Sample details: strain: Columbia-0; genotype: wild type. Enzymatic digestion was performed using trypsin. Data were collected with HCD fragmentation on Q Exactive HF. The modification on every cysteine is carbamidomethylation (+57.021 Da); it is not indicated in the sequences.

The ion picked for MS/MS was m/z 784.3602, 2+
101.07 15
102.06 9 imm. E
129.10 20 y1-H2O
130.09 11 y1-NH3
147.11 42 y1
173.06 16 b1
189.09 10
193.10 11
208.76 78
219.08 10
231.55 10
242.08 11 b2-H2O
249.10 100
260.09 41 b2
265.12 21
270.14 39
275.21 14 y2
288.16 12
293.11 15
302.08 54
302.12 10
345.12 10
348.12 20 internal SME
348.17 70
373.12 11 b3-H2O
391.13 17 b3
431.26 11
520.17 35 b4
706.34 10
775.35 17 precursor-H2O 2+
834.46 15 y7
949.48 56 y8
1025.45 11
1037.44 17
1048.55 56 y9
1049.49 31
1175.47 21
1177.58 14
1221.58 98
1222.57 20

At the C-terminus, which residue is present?
Lysine (K).

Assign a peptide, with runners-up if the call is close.
(+43.01)-ESMEVDTSELEKK [0.90]

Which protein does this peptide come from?
Methyl-CpG-binding domain-containing protein 10 (MBD10, Q9XI36), residues 213 to 225 (other genes whose proteins hold it: 3).

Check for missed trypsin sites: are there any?
Missed sites: 1, after K12.

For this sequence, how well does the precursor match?
With a calculated m/z of 784.3614, the error comes to -1.6 ppm.

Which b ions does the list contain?
b1, b2, b3 and b4.